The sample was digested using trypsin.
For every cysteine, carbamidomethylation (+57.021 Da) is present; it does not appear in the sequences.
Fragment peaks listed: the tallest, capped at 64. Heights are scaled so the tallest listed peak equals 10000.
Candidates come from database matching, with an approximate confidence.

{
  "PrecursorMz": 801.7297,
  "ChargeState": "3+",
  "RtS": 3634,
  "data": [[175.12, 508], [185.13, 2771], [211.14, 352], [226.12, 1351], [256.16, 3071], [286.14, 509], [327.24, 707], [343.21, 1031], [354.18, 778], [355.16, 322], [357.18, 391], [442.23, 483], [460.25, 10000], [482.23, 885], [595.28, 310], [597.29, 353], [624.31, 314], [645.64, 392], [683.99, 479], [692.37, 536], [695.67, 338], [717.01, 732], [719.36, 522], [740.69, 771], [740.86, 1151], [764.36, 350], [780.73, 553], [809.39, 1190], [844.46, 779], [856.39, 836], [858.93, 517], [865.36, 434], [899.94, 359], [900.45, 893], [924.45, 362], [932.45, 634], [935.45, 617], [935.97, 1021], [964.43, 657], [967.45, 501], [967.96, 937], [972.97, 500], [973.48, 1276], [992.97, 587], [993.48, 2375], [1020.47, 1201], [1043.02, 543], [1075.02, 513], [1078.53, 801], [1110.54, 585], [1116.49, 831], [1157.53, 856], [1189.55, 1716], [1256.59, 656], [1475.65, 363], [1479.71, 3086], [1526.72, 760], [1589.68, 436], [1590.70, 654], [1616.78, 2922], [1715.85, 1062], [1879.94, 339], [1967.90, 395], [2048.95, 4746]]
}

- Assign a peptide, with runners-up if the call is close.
  #1 LAAVDAM[Oxidation]VHPFFDELRDPSTR [high]

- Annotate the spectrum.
  460.25  y_4
2048.95  y_17
1479.71  y_12
256.16  b_3
1616.78  y_13
185.13  b_2
1715.85  y_14
844.46  y_7
286.14  int(AVD)
175.12  y_1
357.18  int(AAVD)
1879.94  b_17-CH4SO

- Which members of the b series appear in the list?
  b2 and b3.

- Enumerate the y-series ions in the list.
  y1, y4, y7, y12, y13, y14 and y17.